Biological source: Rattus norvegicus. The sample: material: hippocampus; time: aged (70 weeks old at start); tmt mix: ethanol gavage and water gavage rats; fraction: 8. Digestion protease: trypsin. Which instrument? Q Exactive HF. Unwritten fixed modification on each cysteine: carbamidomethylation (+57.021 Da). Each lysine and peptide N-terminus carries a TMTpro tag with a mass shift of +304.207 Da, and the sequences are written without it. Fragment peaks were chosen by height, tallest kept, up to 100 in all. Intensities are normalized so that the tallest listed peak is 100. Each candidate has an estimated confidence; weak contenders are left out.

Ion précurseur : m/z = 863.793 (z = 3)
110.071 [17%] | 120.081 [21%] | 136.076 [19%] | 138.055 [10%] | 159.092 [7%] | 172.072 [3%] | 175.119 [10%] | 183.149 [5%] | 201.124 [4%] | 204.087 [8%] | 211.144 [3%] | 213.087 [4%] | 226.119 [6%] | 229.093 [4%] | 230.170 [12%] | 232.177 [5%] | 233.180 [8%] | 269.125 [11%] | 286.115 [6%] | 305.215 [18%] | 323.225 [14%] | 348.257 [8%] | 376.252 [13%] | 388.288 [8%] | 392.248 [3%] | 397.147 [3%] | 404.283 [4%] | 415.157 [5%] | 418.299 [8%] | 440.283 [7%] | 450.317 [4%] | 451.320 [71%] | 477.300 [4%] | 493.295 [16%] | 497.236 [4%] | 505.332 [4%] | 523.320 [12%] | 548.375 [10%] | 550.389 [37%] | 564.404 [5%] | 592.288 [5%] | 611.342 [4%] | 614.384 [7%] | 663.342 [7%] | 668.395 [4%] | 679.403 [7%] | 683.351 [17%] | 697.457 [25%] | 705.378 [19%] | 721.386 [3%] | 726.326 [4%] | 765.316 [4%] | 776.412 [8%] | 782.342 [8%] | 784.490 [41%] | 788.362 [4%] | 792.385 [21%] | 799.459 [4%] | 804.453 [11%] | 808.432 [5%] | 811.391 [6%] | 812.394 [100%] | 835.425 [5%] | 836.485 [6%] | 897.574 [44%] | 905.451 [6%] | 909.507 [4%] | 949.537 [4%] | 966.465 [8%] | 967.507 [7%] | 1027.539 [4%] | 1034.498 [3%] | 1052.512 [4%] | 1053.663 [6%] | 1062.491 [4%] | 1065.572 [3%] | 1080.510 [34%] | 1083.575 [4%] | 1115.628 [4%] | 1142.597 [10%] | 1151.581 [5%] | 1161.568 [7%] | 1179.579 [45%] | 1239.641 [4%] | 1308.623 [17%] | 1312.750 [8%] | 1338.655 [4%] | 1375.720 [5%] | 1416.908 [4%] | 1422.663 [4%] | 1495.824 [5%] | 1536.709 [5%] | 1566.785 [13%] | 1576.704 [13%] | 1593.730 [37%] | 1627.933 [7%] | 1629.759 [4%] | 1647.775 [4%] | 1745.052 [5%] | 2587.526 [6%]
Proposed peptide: AFCEPGNVENNGVLSFVK, probability 0.99
PTMs: only the fixed ones
Monoisotopic mass: 2588.3554 Da
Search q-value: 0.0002
Protein: Tyrosine--tRNA ligase, cytoplasmic (Yars1, Q4KM49)
Measured neutral mass: 2588.357 Da
Annotation: 120.08 = imm. F | 172.07 = internal GN | 201.12 = internal LS | 229.09 = internal NN | 269.13 = internal PGN | 286.12 = internal NNG | 305.22 = whole tag | 348.26 = a1 | 376.25 = b1 | 415.16 = internal ENNG | 440.28 = y5-H2O²⁺ | 451.32 = y1 | 497.24 = internal PGNVE | 523.32 = b2 | 550.39 = y2 | 683.35 = b3 | 697.46 = y3 | 784.49 = y4 | 812.39 = b4 | 897.57 = y5 | 966.47 = b6 | 1052.51 = a7 | 1053.66 = y7 | 1062.49 = b7-H2O | 1080.51 = b7 | 1151.58 = a8 | 1161.57 = b8-H2O | 1179.58 = b8 | 1308.62 = b9 | 1422.66 = b10 | 1536.71 = b11 | 1576.70 = b12-NH3 | 1593.73 = b12